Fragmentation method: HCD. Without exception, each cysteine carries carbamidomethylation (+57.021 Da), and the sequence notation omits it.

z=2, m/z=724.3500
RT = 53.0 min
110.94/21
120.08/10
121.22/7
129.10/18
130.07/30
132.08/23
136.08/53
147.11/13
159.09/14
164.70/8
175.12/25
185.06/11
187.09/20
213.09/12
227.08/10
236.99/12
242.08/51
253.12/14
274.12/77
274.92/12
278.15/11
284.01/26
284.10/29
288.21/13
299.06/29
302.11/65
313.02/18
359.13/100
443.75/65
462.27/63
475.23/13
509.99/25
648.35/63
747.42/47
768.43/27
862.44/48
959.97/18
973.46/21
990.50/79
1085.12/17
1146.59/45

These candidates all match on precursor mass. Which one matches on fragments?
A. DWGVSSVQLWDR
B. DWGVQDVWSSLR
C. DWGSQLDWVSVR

DWGVQDVWSSLR, option B. Tally of matched b and y ions: 5 for A, 10 for B and 4 for C.

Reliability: 0.99
Ion assignments: 159.09 W immonium, 175.12 y1, 274.12 a2, 284.10 b2-H2O, 288.21 y2, 302.11 b2, 359.13 b3, 462.27 y4, 648.35 y5, 747.42 y6, 862.44 y7, 973.46 y8-NH3, 990.50 y8, 1146.59 y10